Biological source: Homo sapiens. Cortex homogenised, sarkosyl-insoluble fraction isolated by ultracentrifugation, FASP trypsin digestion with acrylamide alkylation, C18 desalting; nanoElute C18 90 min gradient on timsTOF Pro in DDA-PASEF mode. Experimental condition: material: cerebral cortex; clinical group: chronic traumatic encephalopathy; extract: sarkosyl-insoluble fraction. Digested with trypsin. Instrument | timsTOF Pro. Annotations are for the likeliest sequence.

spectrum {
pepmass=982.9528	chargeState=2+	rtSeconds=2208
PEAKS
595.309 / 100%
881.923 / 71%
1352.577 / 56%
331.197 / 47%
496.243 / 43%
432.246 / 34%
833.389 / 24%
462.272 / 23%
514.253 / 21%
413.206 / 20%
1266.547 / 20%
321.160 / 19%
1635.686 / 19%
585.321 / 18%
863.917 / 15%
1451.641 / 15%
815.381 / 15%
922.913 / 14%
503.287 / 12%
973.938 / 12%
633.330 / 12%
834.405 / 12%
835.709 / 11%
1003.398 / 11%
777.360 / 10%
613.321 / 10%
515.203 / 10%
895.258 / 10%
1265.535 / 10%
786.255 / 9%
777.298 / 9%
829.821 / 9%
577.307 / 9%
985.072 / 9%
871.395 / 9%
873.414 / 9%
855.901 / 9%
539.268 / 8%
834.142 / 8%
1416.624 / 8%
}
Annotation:
* 331.197 = y3 +PSK
* 432.246 = y4 +T
* 503.287 = y5 +A
* 833.389 = y8 +SNE
* 1265.535 = y12
* 1352.577 = y13 +S
* 1451.641 = y14 +V
* 881.923 = y17++ +PIT
* 413.206 = b4
* 514.253 = b5 +T
* 613.321 = b6 +V
* 815.381 = b8 +SD
* 873.414 = y17-NH3++
* 496.243 = b5-H2O
* 595.309 = b6-H2O
* 585.321 = a6
* 973.938 = p-H2O++
Possible sequences:
#1 DSPITVSDSTESNEATPSK (99%)
Molecular formula: C79H129N21O37
Theoretical neutral mass: 1963.8858 Da
Mass error: +2.7 ppm
Matched intensity: 65%
Bond coverage: 10 of 18
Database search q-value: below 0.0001
Source protein: NACHT and WD repeat domain-containing protein 2 (NWD2, Q9ULI1)
Location: 1700-1718
Protein's organism: Homo sapiens
Observed mass: 1963.891 Da
Order not fixed by the main ion series: D1-S2, P3-I4, S9-E11, S12-E14, P17-K19